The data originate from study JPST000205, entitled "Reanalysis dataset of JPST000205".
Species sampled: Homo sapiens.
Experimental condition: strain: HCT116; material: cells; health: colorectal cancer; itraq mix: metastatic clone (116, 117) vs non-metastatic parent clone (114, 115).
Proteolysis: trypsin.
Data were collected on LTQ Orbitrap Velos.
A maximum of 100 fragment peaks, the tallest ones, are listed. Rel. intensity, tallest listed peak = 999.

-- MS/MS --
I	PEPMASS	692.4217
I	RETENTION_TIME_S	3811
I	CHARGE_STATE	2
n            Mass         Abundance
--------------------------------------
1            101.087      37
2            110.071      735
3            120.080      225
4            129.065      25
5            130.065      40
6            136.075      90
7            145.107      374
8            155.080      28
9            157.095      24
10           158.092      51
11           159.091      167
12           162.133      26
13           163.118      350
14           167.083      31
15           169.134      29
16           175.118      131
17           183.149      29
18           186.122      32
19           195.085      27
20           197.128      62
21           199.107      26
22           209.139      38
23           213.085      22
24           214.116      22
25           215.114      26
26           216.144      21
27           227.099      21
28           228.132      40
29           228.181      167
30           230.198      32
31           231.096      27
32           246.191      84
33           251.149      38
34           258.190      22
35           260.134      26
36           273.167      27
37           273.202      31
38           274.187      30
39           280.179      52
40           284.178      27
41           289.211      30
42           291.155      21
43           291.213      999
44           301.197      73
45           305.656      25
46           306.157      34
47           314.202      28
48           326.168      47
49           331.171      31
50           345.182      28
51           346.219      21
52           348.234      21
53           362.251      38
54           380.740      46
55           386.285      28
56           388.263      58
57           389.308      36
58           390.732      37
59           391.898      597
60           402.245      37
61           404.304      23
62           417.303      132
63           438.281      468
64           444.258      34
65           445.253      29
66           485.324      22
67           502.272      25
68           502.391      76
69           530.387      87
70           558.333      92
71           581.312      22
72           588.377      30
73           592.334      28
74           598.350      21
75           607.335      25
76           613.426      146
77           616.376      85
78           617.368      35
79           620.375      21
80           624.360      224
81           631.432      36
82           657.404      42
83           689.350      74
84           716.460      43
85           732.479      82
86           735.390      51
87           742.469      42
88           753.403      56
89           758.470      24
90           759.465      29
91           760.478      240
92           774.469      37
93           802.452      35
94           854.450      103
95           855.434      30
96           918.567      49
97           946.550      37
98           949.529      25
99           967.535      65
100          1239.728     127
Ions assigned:
ion	m/z
y1	291.213
y2	438.281
y3	624.360
y4	753.403
y5	854.450
y6	967.535
b1	417.303
b2	530.387
b3	631.432
b4	760.478
b4(2+)	380.740
b5	946.550
y1-H2O	273.202
y1-NH3	274.187
y3-NH3	607.335
y4-H2O	735.390
y6-H2O	949.529
b3-H2O	613.426
b4-H2O	742.469
a1	389.308
a2	502.391
a4	732.479
a5	918.567
imm F	120.080
imm W	159.091
cleaved tag	145.107
Suggested sequence: [+144.1021]-K[+144.1021]LTEWFK[+144.1021]
How sure: 0.99
Not ruled out: none in contention
Mods: an iTRAQ 4-plex tag on the N-terminus, an iTRAQ 4-plex tag on K1 and an iTRAQ 4-plex tag on K7
Precursor mass error: +0.1 ppm
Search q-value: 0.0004
Protein's organism: Homo sapiens